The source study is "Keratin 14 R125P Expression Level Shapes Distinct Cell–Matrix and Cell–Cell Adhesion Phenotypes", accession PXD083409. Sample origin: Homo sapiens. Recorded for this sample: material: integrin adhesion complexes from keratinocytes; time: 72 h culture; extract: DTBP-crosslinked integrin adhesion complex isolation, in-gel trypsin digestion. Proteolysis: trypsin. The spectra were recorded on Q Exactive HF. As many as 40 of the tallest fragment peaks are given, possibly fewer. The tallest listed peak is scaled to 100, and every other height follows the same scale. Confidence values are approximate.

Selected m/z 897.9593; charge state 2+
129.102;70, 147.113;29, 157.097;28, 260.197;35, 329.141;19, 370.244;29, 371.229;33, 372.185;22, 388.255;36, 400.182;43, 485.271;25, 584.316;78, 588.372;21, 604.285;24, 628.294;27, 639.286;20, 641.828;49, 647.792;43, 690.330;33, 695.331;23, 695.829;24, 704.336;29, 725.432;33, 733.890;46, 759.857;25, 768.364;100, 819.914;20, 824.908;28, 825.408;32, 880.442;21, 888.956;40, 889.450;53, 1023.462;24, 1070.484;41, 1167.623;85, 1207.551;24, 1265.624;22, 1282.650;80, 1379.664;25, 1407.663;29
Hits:
  GVGDAIN[+0.9840]NGRDHSIQIK: very high, 99%
Calculated mass: 1793.9020 Da; Explained intensity: 89%; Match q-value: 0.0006; Protein match: Laminin subunit alpha-3 (LAMA3, Q16787); Organism: Homo sapiens; Precursor neutral mass: 1793.904 Da; Stretches of unproven order: G1-V2, G3-D4, N8-D11
Ions assigned:
129.102;70 "a2", 147.113;29 "y1", 157.097;28 "b2", 260.197;35 "y2", 329.141;19 "?", 370.244;29 "y3-H2O", 371.229;33 "y3-NH3", 372.185;22 "a5", 388.255;36 "y3", 400.182;43 "b5", 485.271;25 "?", 584.316;78 "y10++", 588.372;21 "y5", 604.285;24 "?", 628.294;27 "b7", 639.286;20 "?", 641.828;49 "y11++", 647.792;43 "b13++", 690.330;33 "?", 695.331;23 "b14-H2O++", 695.829;24 "b14-H2O++ isotope", 704.336;29 "b14++", 725.432;33 "y6", 733.890;46 "y13++", 759.857;25 "b15-NH3++", 768.364;100 "b15++", 819.914;20 "y15++", 824.908;28 "b16++", 825.408;32 "b16++ isotope", 880.442;21 "?", 888.956;40 "precursor-H2O++", 889.450;53 "precursor-NH3++", 1023.462;24 "?", 1070.484;41 "b11", 1167.623;85 "y10", 1207.551;24 "b12", 1265.624;22 "y11-NH3", 1282.650;80 "y11", 1379.664;25 "a14", 1407.663;29 "b14"